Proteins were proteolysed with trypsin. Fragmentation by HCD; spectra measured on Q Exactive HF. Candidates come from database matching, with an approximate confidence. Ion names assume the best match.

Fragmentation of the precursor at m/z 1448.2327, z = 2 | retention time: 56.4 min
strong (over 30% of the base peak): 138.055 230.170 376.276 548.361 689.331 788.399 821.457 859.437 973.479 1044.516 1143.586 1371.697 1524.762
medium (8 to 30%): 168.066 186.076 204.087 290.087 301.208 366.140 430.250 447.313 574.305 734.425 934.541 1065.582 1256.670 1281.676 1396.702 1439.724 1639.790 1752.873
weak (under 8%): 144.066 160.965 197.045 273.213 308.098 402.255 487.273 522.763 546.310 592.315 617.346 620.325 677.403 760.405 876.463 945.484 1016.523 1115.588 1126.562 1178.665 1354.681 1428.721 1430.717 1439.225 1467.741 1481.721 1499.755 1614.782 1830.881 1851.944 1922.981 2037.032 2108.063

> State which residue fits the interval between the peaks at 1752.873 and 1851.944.
The distance between the peaks is 99.071, which fits the residue mass of valine (V), 99.068.

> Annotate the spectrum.
376.276 (y1); 447.313 (y2); 548.361 (y3); 677.403 (y4); 734.425 (y5); 821.457 (y6); 934.541 (y7); 1065.582 (y8); 1178.665 (y9); 1281.676 (y10); 1396.702 (y11); 1467.741 (y12); 1524.762 (y13); 1639.790 (y14); 1752.873 (y15); 1851.944 (y16); 1922.981 (y17); 2037.032 (y18); 2108.063 (y19); 301.208 (b1); 430.250 (b2); 487.273 (b3); 574.305 (b4); 689.331 (b5); 788.399 (b6); 859.437 (b7); 973.479 (b8); 1044.516 (b9); 1143.586 (b10); 1256.670 (b11); 1371.697 (b12); 1428.721 (b13); 1499.755 (b14); 1614.782 (b15); 1830.881 (b17); 1126.562 (b10-NH3); 1354.681 (b12-NH3); 273.213 (a1); 402.255 (a2); 546.310 (a4); 760.405 (a6); 945.484 (a8); 1016.523 (a9); 1115.588 (a10); 1439.225 (precursor-H2O^2+); 1439.724 (precursor-NH3^2+); 230.170 (whole tag)

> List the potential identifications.
[+229.1629]-AEGSDVANAVLDGADCIMLSGETAK[+229.1629] (prob. 99%)

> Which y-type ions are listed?
y1, y2, y3, y4, y5, y6, y7, y8, y9, y10, y11, y12, y13, y14, y15, y16, y17, y18 and y19.

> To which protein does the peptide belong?
Pyruvate kinase PKM (Pkm, P52480), residues 343 to 367.

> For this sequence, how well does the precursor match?
Calculation gives m/z 1448.2276, hence an error of +3.5 ppm.

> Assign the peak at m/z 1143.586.
The ion b10 gives the peak at m/z 1143.586; it corresponds to the first 10 residues (AEGSDVANAV), charge 1+.